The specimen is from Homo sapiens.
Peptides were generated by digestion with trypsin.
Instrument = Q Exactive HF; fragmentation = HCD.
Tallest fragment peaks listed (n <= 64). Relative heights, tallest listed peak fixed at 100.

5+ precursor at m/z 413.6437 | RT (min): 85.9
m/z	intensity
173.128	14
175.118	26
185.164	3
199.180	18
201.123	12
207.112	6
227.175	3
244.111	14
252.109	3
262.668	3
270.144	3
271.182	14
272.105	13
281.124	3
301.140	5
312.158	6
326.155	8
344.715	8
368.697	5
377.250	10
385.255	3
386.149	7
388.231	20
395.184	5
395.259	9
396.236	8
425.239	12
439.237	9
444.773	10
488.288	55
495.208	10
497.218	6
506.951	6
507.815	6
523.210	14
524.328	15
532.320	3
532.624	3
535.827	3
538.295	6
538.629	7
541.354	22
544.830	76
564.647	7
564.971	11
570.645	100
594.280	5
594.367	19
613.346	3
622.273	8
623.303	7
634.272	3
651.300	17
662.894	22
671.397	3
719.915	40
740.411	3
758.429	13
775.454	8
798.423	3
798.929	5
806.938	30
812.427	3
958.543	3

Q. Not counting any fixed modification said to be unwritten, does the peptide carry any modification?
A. Yes, it bears propionamide on C5.

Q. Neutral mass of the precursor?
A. It comes to 2063.182 Da, via (m/z − 1.00728) × 5.

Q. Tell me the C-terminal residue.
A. Arginine, symbol R.

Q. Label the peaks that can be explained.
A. 175.118 [y(1)] | 541.354 [y(4)] | 271.182 [y(4)^2+] | 344.715 [y(5)^2+] | 775.454 [y(6)] | 388.231 [y(6)^2+] | 444.773 [y(7)^2+] | 488.288 [y(8)^2+] | 544.830 [y(9)^2+] | 594.367 [y(10)^2+] | 662.894 [y(11)^2+] | 719.915 [y(12)^2+] | 806.938 [y(13)^2+] | 538.295 [y(13)^3+] | 570.645 [y(14)^3+] | 613.346 [y(15)^3+] | 227.175 [b(2)] | 740.411 [b(6)] | 439.237 [b(7)^2+] | 524.328 [y(4)-NH3] | 262.668 [y(4)-NH3^2+] | 671.397 [y(5)-NH3] | 758.429 [y(6)-NH3] | 535.827 [y(9)-H2O^2+] | 798.423 [y(13)-NH3^2+] | 199.180 [a(2)] | 173.128 [int(LS-CO)] | 201.123 [int(LS)] | 244.111 [int(PC[Propionamide]-CO)] | 252.109 [int(NH)] | 272.105 [int(PC[Propionamide])] | 386.149 [int(PC[Propionamide]N)] | 523.210 [int(PC[Propionamide]NH)] | 622.273 [int(PC[Propionamide]NHV)] | 538.629 [y(13)^3+ 13C] | 798.929 [y(13)-NH3^2+ 13C]

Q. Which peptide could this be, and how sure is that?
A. IIKPC[Propionamide]NHVLSLSFPIRR
Match confidence: highly likely

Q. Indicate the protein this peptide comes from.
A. Glutamate dehydrogenase 2, mitochondrial (GLUD2, P49448), residues 108 to 124; it is shared, with other genes numbering 1.

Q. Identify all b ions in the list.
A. b2, b6 and b7.

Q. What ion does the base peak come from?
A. m/z: 570.645 | Ion: y(14)^3+ | Description: the last 14 residues (PCNHVLSLSFPIRR), charge 3+

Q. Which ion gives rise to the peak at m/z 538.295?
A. The signal at m/z 538.295 corresponds to y(13)^3+, namely the last 13 residues (CNHVLSLSFPIRR), charge 3+.